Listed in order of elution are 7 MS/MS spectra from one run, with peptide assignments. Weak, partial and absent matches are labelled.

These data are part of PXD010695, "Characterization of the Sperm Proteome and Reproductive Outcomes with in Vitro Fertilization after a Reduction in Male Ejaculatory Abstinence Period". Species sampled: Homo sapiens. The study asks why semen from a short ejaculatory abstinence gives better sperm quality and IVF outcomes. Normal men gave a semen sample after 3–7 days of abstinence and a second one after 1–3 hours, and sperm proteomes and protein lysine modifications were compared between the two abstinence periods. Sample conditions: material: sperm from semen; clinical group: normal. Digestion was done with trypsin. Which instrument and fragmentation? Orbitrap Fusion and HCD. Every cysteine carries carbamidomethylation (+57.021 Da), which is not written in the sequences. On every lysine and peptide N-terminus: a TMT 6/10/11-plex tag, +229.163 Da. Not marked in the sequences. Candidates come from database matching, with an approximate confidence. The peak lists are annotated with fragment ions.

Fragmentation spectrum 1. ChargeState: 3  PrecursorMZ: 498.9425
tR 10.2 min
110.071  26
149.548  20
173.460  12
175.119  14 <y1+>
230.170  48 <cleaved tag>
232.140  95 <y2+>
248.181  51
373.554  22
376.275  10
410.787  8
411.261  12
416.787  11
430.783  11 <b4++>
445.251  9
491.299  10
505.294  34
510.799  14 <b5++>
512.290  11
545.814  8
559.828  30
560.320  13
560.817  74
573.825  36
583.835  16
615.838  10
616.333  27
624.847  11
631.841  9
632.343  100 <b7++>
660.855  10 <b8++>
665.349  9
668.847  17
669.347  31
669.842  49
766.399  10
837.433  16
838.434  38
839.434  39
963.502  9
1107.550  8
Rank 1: KSSVCQN[+0.9840]GR, strong, 95%
Modified residues: deamidation on N7
Monoisotopic mass: 1493.8026 Da
Mass error: +2.0 ppm
Intensity explained: 30%
Precursor neutral mass: 1493.806 Da
Order taken from the database: K1-V4, Q6-N7

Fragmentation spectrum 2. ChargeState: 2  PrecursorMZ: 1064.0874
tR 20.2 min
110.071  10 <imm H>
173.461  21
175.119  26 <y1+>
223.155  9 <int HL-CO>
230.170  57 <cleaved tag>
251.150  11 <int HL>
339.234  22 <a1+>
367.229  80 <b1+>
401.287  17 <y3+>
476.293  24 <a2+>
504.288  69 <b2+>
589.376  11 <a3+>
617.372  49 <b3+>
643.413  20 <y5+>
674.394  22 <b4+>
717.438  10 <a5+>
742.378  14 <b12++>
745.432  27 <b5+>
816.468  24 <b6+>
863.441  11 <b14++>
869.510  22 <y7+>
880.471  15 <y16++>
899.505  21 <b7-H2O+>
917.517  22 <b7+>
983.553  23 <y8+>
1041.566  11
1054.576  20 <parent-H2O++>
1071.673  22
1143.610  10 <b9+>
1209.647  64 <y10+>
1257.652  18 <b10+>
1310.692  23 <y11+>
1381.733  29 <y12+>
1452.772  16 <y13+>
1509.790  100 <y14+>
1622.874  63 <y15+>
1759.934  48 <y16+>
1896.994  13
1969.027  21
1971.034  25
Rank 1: HHLGAATPENPEIELLR selected as M+1, very strong, 99%
Modified residues: only the fixed ones
Monoisotopic mass: 2125.1483 Da
Intensity explained: 90%
Precursor neutral mass: 2126.160 Da (M+1 peak)
Order taken from the database: P8-E9, P11-E12, I13-E14

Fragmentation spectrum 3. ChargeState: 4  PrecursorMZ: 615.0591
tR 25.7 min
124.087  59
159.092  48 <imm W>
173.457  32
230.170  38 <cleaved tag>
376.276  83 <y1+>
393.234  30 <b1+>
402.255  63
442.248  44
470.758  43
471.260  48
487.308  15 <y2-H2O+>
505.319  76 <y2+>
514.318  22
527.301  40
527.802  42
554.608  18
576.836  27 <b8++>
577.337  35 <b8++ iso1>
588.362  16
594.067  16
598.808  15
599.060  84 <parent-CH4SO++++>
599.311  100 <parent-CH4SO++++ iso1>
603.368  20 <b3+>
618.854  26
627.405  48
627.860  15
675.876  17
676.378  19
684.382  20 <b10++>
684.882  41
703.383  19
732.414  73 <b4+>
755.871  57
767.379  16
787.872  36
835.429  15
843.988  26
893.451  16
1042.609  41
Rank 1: YPIEHGIITNWDDM[+15.9949]EK with a sodium ion in place of a proton (+21.982 Da) (unlocalised), weak, 40%
Precursor neutral mass: 2456.207 Da

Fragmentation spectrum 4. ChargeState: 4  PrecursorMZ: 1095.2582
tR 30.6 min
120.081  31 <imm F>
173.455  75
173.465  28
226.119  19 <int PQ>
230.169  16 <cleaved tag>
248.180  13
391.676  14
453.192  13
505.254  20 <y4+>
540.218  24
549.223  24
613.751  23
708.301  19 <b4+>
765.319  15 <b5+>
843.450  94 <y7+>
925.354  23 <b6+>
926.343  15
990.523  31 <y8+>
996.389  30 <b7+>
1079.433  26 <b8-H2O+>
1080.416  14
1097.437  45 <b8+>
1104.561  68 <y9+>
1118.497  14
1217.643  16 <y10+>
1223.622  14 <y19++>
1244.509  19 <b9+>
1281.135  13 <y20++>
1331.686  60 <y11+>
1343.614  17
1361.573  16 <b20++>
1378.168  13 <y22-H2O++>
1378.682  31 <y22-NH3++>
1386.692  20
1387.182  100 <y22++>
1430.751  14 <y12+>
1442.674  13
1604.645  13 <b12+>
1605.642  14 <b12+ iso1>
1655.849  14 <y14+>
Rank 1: CCSAGCATFCSLPN[+0.9840]DKEGSCPQVNINFPQLGLCR selected as M+1, strong, 90%
Modified residues: deamidation on N14
Monoisotopic mass: 4375.9981 Da
Intensity explained: 72%
Precursor neutral mass: 4377.004 Da (M+1 peak)
Order taken from the database: C1-A4, C10-L12, P13-N14, K16-C20, P21-Q22, P28-L30, G31-R34

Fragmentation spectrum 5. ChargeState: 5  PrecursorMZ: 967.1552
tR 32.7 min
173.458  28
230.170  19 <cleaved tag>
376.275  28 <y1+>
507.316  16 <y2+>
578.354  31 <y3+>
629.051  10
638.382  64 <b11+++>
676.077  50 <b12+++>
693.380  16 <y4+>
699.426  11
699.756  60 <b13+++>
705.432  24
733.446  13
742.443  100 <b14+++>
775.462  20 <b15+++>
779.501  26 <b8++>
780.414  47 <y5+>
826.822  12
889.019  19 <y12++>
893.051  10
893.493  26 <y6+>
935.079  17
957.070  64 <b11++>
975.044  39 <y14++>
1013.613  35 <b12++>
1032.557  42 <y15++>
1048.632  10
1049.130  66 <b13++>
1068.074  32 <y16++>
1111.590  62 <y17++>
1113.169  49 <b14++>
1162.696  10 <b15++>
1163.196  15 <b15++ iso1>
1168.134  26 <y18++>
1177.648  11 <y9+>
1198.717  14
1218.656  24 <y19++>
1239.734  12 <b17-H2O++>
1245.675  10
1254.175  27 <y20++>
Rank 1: KQSKPVTTPEEIAQVATISAN[+0.9840]GDKEIGNIISDAMK selected as M+1, strong, 90%
Modified residues: deamidation on N21
Monoisotopic mass: 4829.7074 Da
Intensity explained: 87%
Precursor neutral mass: 4830.740 Da (M+1 peak)
Order taken from the database: K1-T8, P9-E11, G22-D23, K24-I26, G27-I29

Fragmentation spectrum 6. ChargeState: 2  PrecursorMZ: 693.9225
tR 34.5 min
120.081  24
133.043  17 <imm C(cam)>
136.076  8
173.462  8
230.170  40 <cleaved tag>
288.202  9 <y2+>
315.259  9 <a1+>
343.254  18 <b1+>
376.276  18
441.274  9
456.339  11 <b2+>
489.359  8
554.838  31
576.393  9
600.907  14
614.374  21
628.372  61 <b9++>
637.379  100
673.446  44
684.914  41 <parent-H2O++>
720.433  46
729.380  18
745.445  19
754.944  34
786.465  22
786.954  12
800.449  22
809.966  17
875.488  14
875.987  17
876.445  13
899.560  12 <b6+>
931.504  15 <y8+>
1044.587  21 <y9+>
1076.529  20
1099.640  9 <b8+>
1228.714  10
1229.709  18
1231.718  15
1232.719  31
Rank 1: LLCGLLAERL, very strong, 99%
Modified residues: only the fixed ones
Monoisotopic mass: 1385.8267 Da
Mass error: +2.7 ppm
Intensity explained: 29%
Precursor neutral mass: 1385.830 Da
Cleavage: one end was not made by the enzyme
Order taken from the database: C3-L6, A7-E8

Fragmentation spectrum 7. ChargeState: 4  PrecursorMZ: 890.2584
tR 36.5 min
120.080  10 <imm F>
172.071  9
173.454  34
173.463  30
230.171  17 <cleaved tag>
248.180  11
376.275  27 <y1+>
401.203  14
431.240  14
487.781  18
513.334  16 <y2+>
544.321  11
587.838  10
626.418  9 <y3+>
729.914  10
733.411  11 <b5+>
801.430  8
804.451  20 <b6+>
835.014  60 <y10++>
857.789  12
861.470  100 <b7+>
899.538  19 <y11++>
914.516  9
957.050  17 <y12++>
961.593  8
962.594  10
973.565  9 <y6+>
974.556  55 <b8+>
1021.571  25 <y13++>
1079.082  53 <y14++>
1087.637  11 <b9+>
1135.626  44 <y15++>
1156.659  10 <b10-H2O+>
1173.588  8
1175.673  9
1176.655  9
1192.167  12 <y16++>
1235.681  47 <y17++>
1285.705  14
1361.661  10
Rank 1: MITSAAGIISLLDEDEPQLKEFALHK selected as M+1, very strong, 99%
Modified residues: only the fixed ones
Monoisotopic mass: 3555.9831 Da
Intensity explained: 69%
Precursor neutral mass: 3557.004 Da (M+1 peak)
Order taken from the database: M1-A5, P17-K20, E21-A23